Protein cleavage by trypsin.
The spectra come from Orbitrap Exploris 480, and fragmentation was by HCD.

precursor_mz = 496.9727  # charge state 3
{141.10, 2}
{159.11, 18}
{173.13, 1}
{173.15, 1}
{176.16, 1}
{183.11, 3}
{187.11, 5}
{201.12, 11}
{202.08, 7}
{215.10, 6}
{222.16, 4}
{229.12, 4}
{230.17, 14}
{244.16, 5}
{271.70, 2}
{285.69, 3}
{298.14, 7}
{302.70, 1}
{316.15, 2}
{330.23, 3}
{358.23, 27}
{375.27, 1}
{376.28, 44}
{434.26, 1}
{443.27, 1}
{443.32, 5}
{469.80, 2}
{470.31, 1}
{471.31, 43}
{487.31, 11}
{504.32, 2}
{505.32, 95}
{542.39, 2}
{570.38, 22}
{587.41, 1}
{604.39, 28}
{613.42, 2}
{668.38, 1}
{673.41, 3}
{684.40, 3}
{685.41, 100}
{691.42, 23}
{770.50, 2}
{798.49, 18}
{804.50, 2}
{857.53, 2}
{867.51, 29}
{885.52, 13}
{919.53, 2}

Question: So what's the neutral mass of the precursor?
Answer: (m/z − 1.00728) × 3 = 1487.896 Da.

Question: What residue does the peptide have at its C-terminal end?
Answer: K (lysine).

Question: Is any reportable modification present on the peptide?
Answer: Yes, it is modified: a TMT 6/10/11-plex tag on the N-terminus and a TMT 6/10/11-plex tag on K9.

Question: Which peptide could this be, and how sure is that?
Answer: [+229.1629]-QIVDLSVEK[+229.1629] - 0.99

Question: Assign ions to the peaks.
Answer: 159.11 -> int. SV-CO, 173.13 -> int. LS-CO, 183.11 -> int. LS-H2O, 187.11 -> int. SV, 201.12 -> int. LS, 215.10 -> int. VD, 229.12 -> int. DL, 230.17 -> whole tag, 244.16 -> y2-H2O 2+, 298.14 -> int. DLS-H2O, 302.70 -> y3 2+, 316.15 -> int. DLS, 330.23 -> a1, 358.23 -> b1, 376.28 -> y1, 443.32 -> a2, 471.31 -> b2, 487.31 -> y2-H2O, 505.32 -> y2, 542.39 -> a3, 570.38 -> b3, 604.39 -> y3, 668.38 -> b4-NH3, 673.41 -> y4-H2O, 685.41 -> b4, 691.42 -> y4, 770.50 -> a5, 798.49 -> b5, 804.50 -> y5, 857.53 -> a6, 867.51 -> b6-H2O, 885.52 -> b6, 919.53 -> y6